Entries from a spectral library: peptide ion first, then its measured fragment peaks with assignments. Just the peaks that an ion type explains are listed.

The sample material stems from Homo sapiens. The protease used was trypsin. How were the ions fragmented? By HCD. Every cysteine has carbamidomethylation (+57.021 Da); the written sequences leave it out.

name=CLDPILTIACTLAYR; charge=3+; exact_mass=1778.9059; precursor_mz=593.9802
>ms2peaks
133.043 [16] a(1)
175.119 [16] y(1)
187.145 [23] LT-CO internal
197.129 [14] LT-H2O internal
215.139 [16] LT internal
246.127 [18] a(2)
324.228 [12] PIL internal
338.182 [15] y(2)
389.149 [19] b(3)
409.219 [31] y(3)
522.302 [33] y(4)
599.284 [27] b(5)
623.352 [43] y(5)
712.370 [27] b(6)
783.382 [83] y(6)
795.408 [39] b(7)-H2O
813.416 [37] b(7)
854.418 [100] y(7)
967.502 [19] y(8)
1068.541 [16] y(9)
ID confidence: fairly confident, 90%